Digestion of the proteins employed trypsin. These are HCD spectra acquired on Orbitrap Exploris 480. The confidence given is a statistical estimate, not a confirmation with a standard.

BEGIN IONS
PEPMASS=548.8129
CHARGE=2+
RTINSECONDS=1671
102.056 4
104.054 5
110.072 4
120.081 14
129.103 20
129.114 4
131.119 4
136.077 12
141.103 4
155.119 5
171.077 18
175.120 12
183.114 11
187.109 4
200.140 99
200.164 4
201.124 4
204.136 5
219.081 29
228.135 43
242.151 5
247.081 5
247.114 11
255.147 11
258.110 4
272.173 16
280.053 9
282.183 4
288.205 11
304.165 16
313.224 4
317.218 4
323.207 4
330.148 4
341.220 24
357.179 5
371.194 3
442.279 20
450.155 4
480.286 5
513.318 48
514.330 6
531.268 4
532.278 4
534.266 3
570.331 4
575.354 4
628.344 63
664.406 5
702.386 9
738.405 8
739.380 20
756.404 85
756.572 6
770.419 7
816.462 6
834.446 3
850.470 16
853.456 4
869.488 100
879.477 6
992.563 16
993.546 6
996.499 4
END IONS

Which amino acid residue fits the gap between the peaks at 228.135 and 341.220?
Here the gap is 113.085, a match for leucine or isoleucine (L/I) with its residue mass of 113.084.

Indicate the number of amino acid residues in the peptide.
Number of residues: 10.

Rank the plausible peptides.
1) NLLQDAGLPR, probability 99%

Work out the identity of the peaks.
129.114 = imm. R, 175.120 = y1, 200.140 = a2, 228.135 = b2, 242.151 = LQ internal, 255.147 = y2-NH3, 272.173 = y2, 313.224 = a3, 323.207 = b3-H2O, 341.220 = b3, 357.179 = LQD internal, 442.279 = y4, 513.318 = y5, 628.344 = y6, 739.380 = y7-NH3, 756.404 = y7, 869.488 = y8